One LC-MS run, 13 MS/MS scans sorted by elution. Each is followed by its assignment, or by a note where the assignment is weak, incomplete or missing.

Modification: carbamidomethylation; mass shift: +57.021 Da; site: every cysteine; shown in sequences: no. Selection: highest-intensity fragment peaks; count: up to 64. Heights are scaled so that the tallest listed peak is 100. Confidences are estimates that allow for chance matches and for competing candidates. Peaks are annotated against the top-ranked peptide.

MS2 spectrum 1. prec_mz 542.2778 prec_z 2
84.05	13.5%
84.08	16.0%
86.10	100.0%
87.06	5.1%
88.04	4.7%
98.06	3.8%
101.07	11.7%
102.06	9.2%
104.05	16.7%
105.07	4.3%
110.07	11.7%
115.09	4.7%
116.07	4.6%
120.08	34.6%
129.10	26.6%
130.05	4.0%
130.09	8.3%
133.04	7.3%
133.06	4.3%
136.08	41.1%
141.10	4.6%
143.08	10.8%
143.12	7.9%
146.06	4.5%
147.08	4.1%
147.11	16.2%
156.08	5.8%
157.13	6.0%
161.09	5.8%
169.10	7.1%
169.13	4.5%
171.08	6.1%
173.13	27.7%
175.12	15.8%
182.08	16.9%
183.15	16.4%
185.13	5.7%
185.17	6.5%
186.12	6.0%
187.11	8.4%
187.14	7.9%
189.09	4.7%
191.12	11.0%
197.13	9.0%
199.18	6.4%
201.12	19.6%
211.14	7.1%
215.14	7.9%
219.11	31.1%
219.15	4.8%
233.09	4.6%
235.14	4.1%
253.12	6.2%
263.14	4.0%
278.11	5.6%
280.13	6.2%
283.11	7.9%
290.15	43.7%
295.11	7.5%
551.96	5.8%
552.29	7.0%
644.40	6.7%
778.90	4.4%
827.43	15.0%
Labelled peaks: 147.11 is y1 +K, 644.40 is y6, 278.11 is b2 +YN, 129.10 is y1-H2O, 130.09 is y1-NH3, 84.08 is Imm-K-NH3, 86.10 is Imm-L/I, 87.06 is Imm-N, 133.04 is Imm-C(cam), 136.08 is Imm-Y
Rank 1: YNCPLSSIK selected as M+2
P(correct): 0.30

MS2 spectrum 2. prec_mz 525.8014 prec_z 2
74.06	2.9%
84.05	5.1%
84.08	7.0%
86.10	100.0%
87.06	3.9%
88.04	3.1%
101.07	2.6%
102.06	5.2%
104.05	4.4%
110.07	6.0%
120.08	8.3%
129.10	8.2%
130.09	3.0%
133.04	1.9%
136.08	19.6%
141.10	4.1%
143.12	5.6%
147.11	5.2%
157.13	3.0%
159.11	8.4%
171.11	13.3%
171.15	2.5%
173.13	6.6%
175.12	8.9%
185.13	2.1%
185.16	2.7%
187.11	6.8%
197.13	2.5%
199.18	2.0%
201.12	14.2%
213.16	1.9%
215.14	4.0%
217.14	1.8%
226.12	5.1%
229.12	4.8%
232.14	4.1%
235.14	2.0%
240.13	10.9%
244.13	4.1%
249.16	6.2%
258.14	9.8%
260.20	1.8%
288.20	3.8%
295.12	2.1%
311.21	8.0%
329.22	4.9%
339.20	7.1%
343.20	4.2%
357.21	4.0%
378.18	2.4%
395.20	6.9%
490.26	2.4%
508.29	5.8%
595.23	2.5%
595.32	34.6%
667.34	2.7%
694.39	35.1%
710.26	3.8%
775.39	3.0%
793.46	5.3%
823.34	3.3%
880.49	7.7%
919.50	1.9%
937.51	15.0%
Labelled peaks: 175.12 is y1 +R, 232.14 is y2 +G, 395.20 is y3 +Y, 508.29 is y4 +I, 595.32 is y5 +S, 694.39 is y6 +V, 793.46 is y7 +V, 880.49 is y8 +S, 937.51 is y9 +G, 171.11 is b2 +IG, 258.14 is b3 +S, 357.21 is b4 +V, 378.18 is y3-NH3, 919.50 is y9-H2O, 240.13 is b3-H2O, 339.20 is b4-H2O, 143.12 is a2, 329.22 is a4, 159.11 is int(SV-CO), 173.13 is int(SI-CO), 187.11 is int(SV), 201.12 is int(SI), 226.12 is int(GSV-H2O), 244.13 is int(GSV), 343.20 is int(GSVV), 86.10 is Imm-L/I, 136.08 is Imm-Y
Rank 1: IGSVVSIYGR
P(correct): 0.99
Share of listed intensity explained: 72%
Backbone bonds with an ion: 9 of 9
Organism: Giardia intestinalis
Order not fixed by the main ion series: none

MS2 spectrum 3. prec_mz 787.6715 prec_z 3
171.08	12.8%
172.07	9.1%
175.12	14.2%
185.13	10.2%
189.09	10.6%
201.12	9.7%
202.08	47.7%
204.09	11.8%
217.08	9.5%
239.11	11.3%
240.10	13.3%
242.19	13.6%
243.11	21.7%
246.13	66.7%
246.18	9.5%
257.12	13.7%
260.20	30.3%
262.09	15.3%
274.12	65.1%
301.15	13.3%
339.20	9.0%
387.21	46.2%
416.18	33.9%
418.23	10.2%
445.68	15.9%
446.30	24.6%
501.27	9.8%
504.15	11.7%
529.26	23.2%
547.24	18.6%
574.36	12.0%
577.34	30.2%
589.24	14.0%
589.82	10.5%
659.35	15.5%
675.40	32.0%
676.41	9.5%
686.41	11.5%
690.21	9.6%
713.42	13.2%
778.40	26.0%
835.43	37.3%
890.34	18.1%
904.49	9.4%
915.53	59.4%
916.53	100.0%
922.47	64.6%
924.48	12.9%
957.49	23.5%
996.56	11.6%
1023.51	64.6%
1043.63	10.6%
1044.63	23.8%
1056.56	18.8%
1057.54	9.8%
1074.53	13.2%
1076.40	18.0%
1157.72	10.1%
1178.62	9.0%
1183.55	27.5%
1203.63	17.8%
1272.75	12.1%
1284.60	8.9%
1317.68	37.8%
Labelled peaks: 260.20 is y2 +LK, 446.30 is y4 +SV, 574.36 is y5 +Q, 675.40 is y6 +T, 835.43 is y7 +C, 922.47 is y8 +S, 1023.51 is y9 +T, 1183.55 is y10 +C, 1284.60 is y11 +T, 274.12 is b2 +CL, 387.21 is b3 +L, 547.24 is b4 +C, 890.34 is b7 +NND, 242.19 is y2-H2O, 246.13 is a2, 504.15 is int(CNND)
Rank 1: CLLCNNDADTCTSCTQSVLK selected as M+1
P(correct): 0.99
Share of listed intensity explained: 38%
Backbone bonds with an ion: 13 of 19
Organism: Giardia intestinalis
Order not fixed by the main ion series: C1-L2, N5-D7, A8-D9, S17-V18, L19-K20

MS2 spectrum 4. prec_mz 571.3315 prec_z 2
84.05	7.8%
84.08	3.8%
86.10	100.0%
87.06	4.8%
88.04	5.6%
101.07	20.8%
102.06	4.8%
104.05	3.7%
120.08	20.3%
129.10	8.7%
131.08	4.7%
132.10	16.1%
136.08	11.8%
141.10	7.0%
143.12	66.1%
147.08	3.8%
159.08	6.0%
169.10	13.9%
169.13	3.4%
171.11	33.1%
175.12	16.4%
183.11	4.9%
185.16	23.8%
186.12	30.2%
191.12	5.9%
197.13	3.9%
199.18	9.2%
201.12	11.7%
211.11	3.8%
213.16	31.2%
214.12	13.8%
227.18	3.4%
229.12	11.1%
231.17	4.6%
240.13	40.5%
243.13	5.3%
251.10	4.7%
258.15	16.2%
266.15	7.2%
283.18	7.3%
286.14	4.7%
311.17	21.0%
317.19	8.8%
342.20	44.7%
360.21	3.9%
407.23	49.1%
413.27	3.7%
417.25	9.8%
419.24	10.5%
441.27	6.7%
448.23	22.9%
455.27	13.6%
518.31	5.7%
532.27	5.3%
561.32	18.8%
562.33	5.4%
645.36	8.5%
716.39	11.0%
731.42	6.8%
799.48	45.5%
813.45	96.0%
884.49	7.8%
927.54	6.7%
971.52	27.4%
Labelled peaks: 175.12 is y1 +R, 419.24 is y3 +PF, 518.31 is y4 +V, 799.48 is y7 +PAL, 927.54 is y8 +Q, 214.12 is b2 +NV, 87.06 is a1, 186.12 is a2, 84.05 is Imm-Q-NH3, 86.10 is Imm-L/I, 101.07 is Imm-Q, 120.08 is Imm-F
Rank 1: NVQPALVPFR selected as M+1
P(correct): 0.55

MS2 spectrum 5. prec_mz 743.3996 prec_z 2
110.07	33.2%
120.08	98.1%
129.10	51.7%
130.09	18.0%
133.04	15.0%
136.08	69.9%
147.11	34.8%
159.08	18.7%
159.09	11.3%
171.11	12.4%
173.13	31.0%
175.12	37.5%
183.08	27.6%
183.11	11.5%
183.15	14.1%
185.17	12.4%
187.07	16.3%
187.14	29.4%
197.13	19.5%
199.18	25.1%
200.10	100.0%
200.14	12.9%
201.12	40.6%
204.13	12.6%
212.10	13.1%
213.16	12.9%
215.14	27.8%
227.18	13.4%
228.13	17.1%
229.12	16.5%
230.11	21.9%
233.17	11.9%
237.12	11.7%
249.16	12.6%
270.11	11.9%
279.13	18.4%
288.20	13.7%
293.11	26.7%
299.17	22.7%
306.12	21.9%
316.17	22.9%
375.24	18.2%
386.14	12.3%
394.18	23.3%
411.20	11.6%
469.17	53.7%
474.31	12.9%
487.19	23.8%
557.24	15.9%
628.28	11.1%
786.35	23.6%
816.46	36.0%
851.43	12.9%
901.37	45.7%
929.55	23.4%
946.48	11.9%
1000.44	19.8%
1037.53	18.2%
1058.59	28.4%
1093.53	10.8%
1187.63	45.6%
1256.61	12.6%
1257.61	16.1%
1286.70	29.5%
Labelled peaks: 147.11 is y1 +K, 851.43 is y7, 1037.53 is y9 +SV, 129.10 is y1-H2O, 130.09 is y1-NH3, 316.17 is b3-H2O, 1093.53 is b10-NH3, 120.08 is Imm-F, 136.08 is Imm-Y
Rank 1: VSFISVEGYQQVK selected as M+2
P(correct): 0.40
Lower-ranked matches: TLRIPYIYTCGK selected as M+1, probability 0.10

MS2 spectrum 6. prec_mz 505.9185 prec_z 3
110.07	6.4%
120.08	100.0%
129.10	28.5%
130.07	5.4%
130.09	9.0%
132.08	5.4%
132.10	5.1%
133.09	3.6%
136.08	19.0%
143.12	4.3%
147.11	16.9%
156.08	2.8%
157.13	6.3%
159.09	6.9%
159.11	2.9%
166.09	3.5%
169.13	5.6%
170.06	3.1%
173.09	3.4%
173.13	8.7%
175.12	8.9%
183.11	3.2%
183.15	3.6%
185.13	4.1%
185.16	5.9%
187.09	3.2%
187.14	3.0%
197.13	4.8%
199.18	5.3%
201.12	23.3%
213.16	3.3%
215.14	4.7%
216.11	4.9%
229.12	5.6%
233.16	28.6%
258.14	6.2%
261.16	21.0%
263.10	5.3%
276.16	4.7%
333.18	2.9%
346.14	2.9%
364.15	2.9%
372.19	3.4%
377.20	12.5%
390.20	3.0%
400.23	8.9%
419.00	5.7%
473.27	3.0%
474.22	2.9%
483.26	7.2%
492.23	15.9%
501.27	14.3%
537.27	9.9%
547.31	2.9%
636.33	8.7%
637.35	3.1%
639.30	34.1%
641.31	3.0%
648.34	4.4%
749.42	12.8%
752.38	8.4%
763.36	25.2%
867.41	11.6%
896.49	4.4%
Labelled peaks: 147.11 is y1 +K, 276.16 is y2 +E, 377.20 is y3 +T, 492.23 is y4 +D, 639.30 is y5 +F, 752.38 is y6 +I, 867.41 is y7 +D, 501.27 is b5, 648.34 is b6 +F, 763.36 is b7 +D, 129.10 is y1-H2O, 130.09 is y1-NH3, 258.14 is y2-H2O, 474.22 is y4-H2O, 483.26 is b5-H2O, 473.27 is a5, 201.12 is int(DI-CO), 229.12 is int(DI), 233.16 is int(IF-CO), 261.16 is int(IF), 263.10 is int(FD), 346.14 is int(DTF-H2O), 364.15 is int(DTF), 120.08 is Imm-F
Rank 1: KVGDTFDIFDTEK selected as M+1
P(correct): 0.99
Share of listed intensity explained: 65%
Backbone bonds with an ion: 8 of 12
Organism: Giardia intestinalis
Order not fixed by the main ion series: K1-T5

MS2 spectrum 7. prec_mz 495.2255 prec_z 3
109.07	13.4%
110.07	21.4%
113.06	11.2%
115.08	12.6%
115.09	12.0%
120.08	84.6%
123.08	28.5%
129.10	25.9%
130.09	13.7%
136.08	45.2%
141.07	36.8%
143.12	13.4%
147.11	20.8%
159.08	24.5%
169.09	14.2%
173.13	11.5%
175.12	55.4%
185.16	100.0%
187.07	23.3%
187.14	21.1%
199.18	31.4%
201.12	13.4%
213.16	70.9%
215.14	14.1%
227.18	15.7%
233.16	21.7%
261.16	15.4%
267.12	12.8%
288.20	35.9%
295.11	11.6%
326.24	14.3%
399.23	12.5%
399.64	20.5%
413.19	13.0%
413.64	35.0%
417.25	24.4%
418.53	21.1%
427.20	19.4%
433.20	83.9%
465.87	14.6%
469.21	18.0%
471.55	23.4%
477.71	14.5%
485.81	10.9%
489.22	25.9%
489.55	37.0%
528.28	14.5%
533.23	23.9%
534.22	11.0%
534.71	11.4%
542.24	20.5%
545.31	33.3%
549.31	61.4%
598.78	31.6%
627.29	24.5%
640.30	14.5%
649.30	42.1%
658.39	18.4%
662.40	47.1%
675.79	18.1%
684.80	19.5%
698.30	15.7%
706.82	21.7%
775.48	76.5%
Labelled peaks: 175.12 is y1 +R, 288.20 is y2 +L, 417.25 is y3 +E, 545.31 is y4 +Q, 658.39 is y5 +L, 413.19 is y6++ +E[+37.9469], 477.71 is y7++ +E, 542.24 is y8++ +E, 598.78 is y9++ +L, 649.30 is y10++ +T, 433.20 is y10+++, 706.82 is y11++ +D, 471.55 is y11+++, 187.07 is b2 +AD, 399.23 is y3-H2O, 528.28 is y4-NH3, 533.23 is y8-H2O++, 640.30 is y10-H2O++, 698.30 is y11-NH3++, 159.08 is a2, 489.22 is p-H2O+++, 489.55 is p-NH3+++
Rank 1: ADTLEEELQELR plus a calcium ion in place of two protons (+37.947 Da), site not determined
P(correct): 0.90
Organism: Giardia intestinalis

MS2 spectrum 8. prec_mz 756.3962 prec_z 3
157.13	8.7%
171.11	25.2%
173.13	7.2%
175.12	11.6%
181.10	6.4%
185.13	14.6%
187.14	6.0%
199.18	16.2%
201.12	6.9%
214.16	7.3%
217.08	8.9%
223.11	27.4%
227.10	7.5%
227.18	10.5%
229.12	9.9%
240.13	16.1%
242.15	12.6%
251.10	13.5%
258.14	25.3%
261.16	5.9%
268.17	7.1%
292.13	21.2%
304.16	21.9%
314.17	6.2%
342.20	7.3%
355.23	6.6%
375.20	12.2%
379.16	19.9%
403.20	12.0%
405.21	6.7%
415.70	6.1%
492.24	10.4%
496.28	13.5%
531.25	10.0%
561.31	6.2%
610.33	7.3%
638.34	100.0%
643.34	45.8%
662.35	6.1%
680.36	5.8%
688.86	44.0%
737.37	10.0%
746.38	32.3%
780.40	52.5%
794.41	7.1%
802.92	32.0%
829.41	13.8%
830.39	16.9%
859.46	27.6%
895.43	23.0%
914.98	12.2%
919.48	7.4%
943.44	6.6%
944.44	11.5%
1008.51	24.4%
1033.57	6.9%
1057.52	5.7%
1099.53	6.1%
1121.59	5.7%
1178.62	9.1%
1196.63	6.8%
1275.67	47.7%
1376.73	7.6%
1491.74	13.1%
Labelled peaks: 175.12 is y1 +R, 304.16 is y2 +E, 643.34 is y5 +PLE, 780.40 is y6 +H, 895.43 is y7 +D, 1008.51 is y8 +L, 1121.59 is y9 +L, 1178.62 is y10 +G, 1275.67 is y11 +P, 638.34 is y11++, 1376.73 is y12 +T, 688.86 is y12++, 1491.74 is y13 +D, 746.38 is y13++, 802.92 is y14++ +I, 859.46 is y15++ +L, 171.11 is b2 +GL, 258.14 is b3 +S, 662.35 is b6 +YQL, 680.36 is y12-NH3++, 737.37 is y13-H2O++, 794.41 is y14-NH3++, 914.98 is y16-NH3++, 240.13 is b3-H2O, 403.20 is b4-H2O, 531.25 is b5-H2O, 173.13 is int(LS-CO), 199.18 is int(LI-CO), 201.12 is int(LS), 214.16 is int(QL-CO), 217.08 is int(DT), 223.11 is int(SY-CO), 227.18 is int(LI), 229.12 is int(ID), 242.15 is int(QL), 251.10 is int(SY), 268.17 is int(PGL), 292.13 is int(YQ), 342.20 is int(LID), 355.23 is int(QLI), 379.16 is int(SYQ), 405.21 is int(YQL), 492.24 is int(LSYQ), 496.28 is int(PGLLD)
Rank 1: GLSYQLIDTPGLLDHPLEER selected as M+1
P(correct): 0.99
Share of listed intensity explained: 83%
Backbone bonds with an ion: 15 of 19
Organism: Giardia intestinalis
Order not fixed by the main ion series: G1-L2, Y4-Q5, P16-E18

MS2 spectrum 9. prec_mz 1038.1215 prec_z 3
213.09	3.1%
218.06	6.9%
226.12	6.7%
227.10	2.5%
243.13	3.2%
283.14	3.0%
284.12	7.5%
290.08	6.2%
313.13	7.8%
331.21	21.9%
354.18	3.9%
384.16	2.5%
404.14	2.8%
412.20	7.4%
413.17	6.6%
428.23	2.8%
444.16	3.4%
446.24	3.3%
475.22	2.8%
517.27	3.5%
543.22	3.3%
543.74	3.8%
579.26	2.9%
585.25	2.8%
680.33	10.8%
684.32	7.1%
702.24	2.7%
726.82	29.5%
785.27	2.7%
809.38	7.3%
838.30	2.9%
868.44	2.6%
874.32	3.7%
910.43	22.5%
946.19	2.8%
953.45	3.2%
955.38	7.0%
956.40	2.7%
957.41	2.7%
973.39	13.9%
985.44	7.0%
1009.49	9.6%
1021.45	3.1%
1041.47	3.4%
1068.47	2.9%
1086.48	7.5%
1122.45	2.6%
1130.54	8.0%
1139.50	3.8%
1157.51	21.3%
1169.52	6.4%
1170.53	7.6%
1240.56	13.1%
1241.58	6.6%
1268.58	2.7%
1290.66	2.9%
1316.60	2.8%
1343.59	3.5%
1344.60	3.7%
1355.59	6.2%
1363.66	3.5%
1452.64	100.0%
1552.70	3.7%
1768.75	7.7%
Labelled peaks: 331.21 is y3 +GVR, 446.24 is y4 +D, 517.27 is y5 +A, 680.33 is y6 +Y, 809.38 is y7 +E, 910.43 is y8 +T, 1009.49 is y9 +V, 1169.52 is y10 +C, 1240.56 is y11 +A, 1355.59 is y12 +D, 1452.64 is y13 +P, 726.82 is y13++, 1768.75 is y16 +GCV, 290.08 is b2 +EC, 702.24 is b6, 874.32 is b8 +TA, 973.39 is b9 +V, 1086.48 is b10 +L, 1157.51 is b11 +A, 1343.59 is b12 +W, 428.23 is y4-H2O, 785.27 is b7-H2O, 955.38 is b9-H2O, 1068.47 is b10-H2O, 1139.50 is b11-H2O, 213.09 is int(PD), 218.06 is int(GC), 227.10 is int(PE), 284.12 is int(PEG), 404.14 is int(WGC), 413.17 is int(PEGE), 444.16 is int(CPEG), 543.22 is int(PDACV), 585.25 is int(PEGETA), 1170.53 is y10 isotope
Rank 1: ECPEGETAVLAWGCVPDACVTEYADGVR selected as M+1
P(correct): 0.99
Share of listed intensity explained: 76%
Backbone bonds with an ion: 18 of 27
Order not fixed by the main ion series: E1-C2, P3-E6, T7-A8, G13-V15, G26-R28

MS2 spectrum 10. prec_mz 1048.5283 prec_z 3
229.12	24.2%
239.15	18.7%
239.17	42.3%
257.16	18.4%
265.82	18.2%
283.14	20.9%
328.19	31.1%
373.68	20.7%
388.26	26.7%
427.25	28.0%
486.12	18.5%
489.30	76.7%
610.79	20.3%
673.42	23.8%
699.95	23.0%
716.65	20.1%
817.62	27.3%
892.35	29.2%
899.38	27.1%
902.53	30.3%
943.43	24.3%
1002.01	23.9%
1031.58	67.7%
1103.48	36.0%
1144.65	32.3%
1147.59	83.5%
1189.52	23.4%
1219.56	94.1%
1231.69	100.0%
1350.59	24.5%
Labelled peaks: 388.26 is y3 +LQK, 489.30 is y4 +T, 673.42 is y6 +AL, 902.53 is y8 +TQ, 1031.58 is y9 +E, 1144.65 is y10 +L, 1231.69 is y11 +S, 1219.56 is b11, 257.16 is y2-H2O, 892.35 is b8-H2O
Rank 1: QIGDEHDDPLVFTSGEGLSLETQALTLQK selected as M+2
P(correct): 0.90
Share of listed intensity explained: 47%
Backbone bonds with an ion: 8 of 28
Organism: Giardia intestinalis
Order not fixed by the main ion series: Q1-V11, F12-L18, T22-Q23, A24-L25, L27-K29

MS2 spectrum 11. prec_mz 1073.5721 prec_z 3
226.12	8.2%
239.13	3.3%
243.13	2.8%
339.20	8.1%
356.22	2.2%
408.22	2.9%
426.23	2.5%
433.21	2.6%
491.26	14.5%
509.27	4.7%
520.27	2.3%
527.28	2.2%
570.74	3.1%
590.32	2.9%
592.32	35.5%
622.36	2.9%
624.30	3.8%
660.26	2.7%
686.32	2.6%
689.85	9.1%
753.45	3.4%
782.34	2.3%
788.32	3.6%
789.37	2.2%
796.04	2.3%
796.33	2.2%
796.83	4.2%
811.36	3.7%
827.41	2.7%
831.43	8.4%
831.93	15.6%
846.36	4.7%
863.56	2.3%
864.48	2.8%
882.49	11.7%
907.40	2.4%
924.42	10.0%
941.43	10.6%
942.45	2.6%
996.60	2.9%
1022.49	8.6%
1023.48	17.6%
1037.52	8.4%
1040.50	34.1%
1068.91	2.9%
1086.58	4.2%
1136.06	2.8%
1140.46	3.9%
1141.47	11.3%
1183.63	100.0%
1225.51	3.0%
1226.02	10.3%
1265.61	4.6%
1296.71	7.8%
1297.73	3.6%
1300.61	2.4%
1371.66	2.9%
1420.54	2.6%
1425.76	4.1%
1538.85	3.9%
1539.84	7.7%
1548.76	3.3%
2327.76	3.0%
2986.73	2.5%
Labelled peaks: 1086.58 is y10, 1183.63 is y11 +P, 592.32 is y11++, 1296.71 is y12 +I, 1425.76 is y13 +E, 1538.85 is y14 +I, 941.43 is b9, 1040.50 is b10 +V, 1265.61 is b12 +PQ, 624.30 is b6-NH3, 1022.49 is b10-H2O, 1023.48 is b10-NH3, 1548.76 is b15-H2O, 226.12 is int(PQ), 243.13 is int(IE), 339.20 is int(PQL), 356.22 is int(IIE), 426.23 is int(PQLS), 527.28 is int(PQLST), 1539.84 is y14 isotope
Rank 1: QIVDNAGNEVPQLSTIIEIPPSATNNEIIK selected as M+1
P(correct): 0.85
Share of listed intensity explained: 57%
Backbone bonds with an ion: 8 of 29
Organism: Giardia intestinalis
Order not fixed by the main ion series: Q1-E9, P11-Q12, L13-I16, P21-K30

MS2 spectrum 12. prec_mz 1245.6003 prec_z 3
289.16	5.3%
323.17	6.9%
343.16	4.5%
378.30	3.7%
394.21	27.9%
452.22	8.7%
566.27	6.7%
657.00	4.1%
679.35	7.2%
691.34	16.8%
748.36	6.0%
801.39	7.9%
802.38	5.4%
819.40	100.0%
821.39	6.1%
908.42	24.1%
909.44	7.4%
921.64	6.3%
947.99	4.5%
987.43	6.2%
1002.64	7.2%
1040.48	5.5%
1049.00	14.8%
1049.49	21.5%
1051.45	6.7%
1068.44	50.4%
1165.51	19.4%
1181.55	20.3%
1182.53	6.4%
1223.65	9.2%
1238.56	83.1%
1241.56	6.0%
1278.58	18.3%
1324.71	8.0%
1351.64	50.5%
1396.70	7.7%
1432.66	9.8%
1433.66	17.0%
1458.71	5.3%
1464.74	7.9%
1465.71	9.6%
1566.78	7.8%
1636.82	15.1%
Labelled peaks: 289.16 is y2 +NR, 452.22 is y3 +Y, 566.27 is y4 +N, 679.35 is y5 +L, 908.42 is y8 +GGD, 1068.44 is y9 +C, 1181.55 is y10 +I, 1238.56 is y11 +G, 1351.64 is y12 +I, 1464.74 is y13 +I, 1636.82 is y15 +AT, 394.21 is b4, 691.34 is b7 +PAE, 819.40 is b8 +Q, 1223.65 is b12, 1324.71 is b13 +T, 801.39 is b8-H2O, 802.38 is b8-NH3, 323.17 is int(PPQ), 343.16 is int(DNI)
Rank 1: APPQPAEQPPPLTADDEDNIATIIGICGGDLNYNR selected as M+2
P(correct): 0.90
Share of listed intensity explained: 69%
Backbone bonds with an ion: 16 of 34
Organism: Giardia intestinalis
Order not fixed by the main ion series: A1-Q4, P5-E7, P9-L12, A14-I20, A21-T22, G28-D30, N34-R35

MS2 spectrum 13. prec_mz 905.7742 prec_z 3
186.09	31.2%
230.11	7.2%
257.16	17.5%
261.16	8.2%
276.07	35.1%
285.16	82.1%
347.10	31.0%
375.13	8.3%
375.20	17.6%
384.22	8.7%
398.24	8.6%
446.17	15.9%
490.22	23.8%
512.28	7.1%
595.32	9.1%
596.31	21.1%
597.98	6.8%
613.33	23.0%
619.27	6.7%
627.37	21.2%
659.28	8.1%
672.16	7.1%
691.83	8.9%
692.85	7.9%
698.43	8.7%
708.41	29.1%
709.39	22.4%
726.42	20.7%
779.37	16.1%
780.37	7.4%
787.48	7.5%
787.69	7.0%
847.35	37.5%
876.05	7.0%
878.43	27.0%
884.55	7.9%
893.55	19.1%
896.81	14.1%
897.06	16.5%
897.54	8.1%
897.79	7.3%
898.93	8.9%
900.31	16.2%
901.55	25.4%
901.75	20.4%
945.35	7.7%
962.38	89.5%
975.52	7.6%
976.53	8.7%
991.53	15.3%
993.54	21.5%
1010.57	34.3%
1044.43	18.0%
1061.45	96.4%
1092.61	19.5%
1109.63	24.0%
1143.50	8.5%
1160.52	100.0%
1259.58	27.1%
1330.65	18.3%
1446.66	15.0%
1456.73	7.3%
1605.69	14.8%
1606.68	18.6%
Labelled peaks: 261.16 is y2 +NK, 375.20 is y3 +N, 490.22 is y4 +D, 619.27 is y5 +E, 847.35 is y7 +NN, 962.38 is y8 +D, 1061.45 is y9 +V, 1160.52 is y10 +V, 1259.58 is y11 +V, 1605.69 is y14 +CDA, 186.09 is b2 +NA, 285.16 is b3 +V, 398.24 is b4 +L, 512.28 is b5 +N, 613.33 is b6 +T, 726.42 is b7 +I, 1010.57 is b10 +GNI, 1109.63 is b11 +V, 945.35 is y8-NH3, 1044.43 is y9-NH3, 1143.50 is y10-NH3, 595.32 is b6-H2O, 596.31 is b6-NH3, 708.41 is b7-H2O, 709.39 is b7-NH3, 993.54 is b10-NH3, 1092.61 is b11-NH3, 257.16 is a3, 276.07 is int(CD), 347.10 is int(CDA), 375.13 is int(VCD), 384.22 is int(GNIV), 446.17 is int(VCDA)
Rank 1: NAVLNTIGNIVCDAVVVDNNEDNNK selected as M+1
P(correct): 0.99
Share of listed intensity explained: 71%
Backbone bonds with an ion: 17 of 24
Organism: Giardia intestinalis
Order not fixed by the main ion series: N1-A2, G8-I10, C12-A14, N24-K25

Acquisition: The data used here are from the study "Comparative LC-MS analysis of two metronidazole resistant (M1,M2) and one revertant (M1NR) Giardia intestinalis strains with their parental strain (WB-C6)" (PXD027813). The specimen is from Giardia lamblia ATCC 50803. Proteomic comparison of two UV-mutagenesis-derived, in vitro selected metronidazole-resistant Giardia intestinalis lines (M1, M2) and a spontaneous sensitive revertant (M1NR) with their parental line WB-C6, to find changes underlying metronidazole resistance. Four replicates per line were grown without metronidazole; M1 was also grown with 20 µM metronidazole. The sample: material: trophozoite cells; medium: TYI-S-33; strain: WB-C6; genotype: parental, metronidazole sensitive. Proteins were cut into peptides with trypsin. Fragmentation by HCD; spectra measured on Q Exactive Plus.